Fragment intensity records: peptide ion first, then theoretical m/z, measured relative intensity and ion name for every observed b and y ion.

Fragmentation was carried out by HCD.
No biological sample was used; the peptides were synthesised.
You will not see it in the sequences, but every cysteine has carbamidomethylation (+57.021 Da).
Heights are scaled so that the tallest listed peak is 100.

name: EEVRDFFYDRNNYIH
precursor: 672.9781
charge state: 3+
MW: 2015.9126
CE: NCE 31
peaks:
156.077 (100) [y1]
259.092 (2) [b2]
269.161 (7) [y2]
408.709 (4) [y6^2+]
629.289 (5) [b5]
679.312 (2) [b10^2+]
694.823 (3) [y10^2+]
736.334 (1) [b11^2+]
776.357 (2) [b6]
793.355 (20) [b12^2+]
874.887 (32) [b13^2+]
923.426 (4) [b7]
931.438 (32) [y7]
1201.516 (3) [b9]
END

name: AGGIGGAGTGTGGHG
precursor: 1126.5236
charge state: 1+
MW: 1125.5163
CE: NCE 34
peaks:
186.087 (6) [b3]
213.098 (94) [y2]
270.120 (34) [y3]
299.171 (5) [b4]
327.141 (62) [y4]
356.193 (4) [b5]
413.214 (5) [b6]
428.189 (54) [y5]
485.210 (100) [y6]
586.258 (47) [y7]
643.279 (99) [y8]
699.342 (4) [b10]
714.317 (28) [y9]
771.338 (38) [y10]
800.390 (4) [b11]
828.359 (77) [y11]
914.433 (5) [b13]
941.444 (11) [y12]
998.465 (19) [y13]
1051.492 (29) [b14]
1055.486 (12) [y14]
END

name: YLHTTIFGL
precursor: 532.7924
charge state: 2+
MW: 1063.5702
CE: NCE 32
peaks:
132.102 (71) [y1]
189.123 (100) [y2]
336.192 (18) [y3]
414.214 (29) [b3]
515.261 (12) [b4]
616.309 (34) [b5]
729.393 (27) [b6]
876.461 (11) [b7]
933.483 (10) [b8]
END